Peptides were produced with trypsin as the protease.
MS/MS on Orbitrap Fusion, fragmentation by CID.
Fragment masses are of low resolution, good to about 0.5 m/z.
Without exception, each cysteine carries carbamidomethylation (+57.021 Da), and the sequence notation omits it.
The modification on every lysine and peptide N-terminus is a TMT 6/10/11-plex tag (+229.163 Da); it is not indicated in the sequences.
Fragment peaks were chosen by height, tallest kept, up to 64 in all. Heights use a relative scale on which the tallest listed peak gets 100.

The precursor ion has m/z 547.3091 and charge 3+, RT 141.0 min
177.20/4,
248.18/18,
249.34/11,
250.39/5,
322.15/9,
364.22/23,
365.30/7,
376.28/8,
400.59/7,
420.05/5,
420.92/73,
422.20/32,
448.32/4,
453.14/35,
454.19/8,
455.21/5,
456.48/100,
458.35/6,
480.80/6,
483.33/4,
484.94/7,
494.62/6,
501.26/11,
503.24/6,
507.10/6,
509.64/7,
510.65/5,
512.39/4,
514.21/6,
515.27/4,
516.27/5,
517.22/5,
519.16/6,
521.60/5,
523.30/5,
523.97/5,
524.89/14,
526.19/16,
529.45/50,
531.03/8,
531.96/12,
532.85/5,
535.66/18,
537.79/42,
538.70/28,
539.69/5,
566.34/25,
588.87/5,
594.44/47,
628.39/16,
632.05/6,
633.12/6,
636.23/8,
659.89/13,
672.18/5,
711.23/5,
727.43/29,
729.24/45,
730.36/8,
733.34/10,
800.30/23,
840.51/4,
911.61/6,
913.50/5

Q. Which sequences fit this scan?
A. SPTLVIAYLMM[+15.9949]R
Match probability: 95%

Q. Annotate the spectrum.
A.
- 322.15: y2
- 364.22: b5^2
- 400.59: y6^2
- 420.92: b6^2
- 453.14: y3
- 454.19: y3+i
- 456.48: b7^2
- 537.79: b8^2
- 566.34: y4
- 594.44: b9^2
- 628.39: b4
- 659.89: b10^2
- 727.43: b5
- 729.24: y5
- 730.36: y5+i
- 733.34: b11^2
- 800.30: y6
- 840.51: b6
- 911.61: b7
- 913.50: y7

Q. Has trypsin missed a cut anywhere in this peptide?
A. There are none.

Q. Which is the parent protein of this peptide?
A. Dual specificity protein phosphatase 3 (DUSP3, P51452), residues 131 to 142.

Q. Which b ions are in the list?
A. b4, b5, b6, b7, b8, b9, b10 and b11.

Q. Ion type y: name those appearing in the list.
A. y2, y3, y4, y5, y6 and y7.